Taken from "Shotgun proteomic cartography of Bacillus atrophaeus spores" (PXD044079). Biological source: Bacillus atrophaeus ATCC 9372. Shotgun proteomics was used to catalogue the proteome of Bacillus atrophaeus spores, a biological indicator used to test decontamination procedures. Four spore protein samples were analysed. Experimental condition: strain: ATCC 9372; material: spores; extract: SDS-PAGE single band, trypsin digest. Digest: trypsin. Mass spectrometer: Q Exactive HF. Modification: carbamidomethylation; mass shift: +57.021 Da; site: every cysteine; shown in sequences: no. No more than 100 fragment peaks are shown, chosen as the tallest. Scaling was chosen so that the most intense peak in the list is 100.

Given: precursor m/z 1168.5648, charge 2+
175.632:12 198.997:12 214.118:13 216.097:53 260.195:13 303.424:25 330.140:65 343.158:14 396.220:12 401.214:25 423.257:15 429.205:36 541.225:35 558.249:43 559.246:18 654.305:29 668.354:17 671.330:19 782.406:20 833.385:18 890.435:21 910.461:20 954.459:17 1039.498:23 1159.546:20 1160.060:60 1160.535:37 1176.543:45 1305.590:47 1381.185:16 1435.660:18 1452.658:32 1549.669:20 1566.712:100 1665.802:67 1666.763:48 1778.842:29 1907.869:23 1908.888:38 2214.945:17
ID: TNNVEIVNFEHEQNTGSYLK
Assignment confidence: very strong
Matched intensity: 85%; Bond coverage: 15 of 19; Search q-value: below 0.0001; Protein match: Probable NAD alcohol dehydrogenase (BATR1942_01965, A0ABN3Z5W8); Protein's organism: Bacillus atrophaeus; Precursor neutral mass: 2335.115 Da
Labelled peaks: 214.118 -> int NV, 216.097 -> b2, 260.195 -> y2, 330.140 -> b3, 343.158 -> int NVE, 401.214 -> a4, 423.257 -> y3, 429.205 -> b4, 541.225 -> b5-NH3, 558.249 -> b5, 654.305 -> b6-NH3, 668.354 -> y6, 671.330 -> b6, 782.406 -> y7, 833.385 -> y14++, 910.461 -> y8, 954.459 -> y16++, 1039.498 -> y9, 1159.546 -> prec-H2O++, 1160.060 -> prec-NH3++, 1160.535 -> b10, 1176.543 -> y10, 1305.590 -> y11, 1435.660 -> y12-NH3, 1452.658 -> y12, 1549.669 -> y13-NH3, 1566.712 -> y13, 1665.802 -> y14, 1778.842 -> y15, 1907.869 -> y16, 1908.888 -> y16 isotope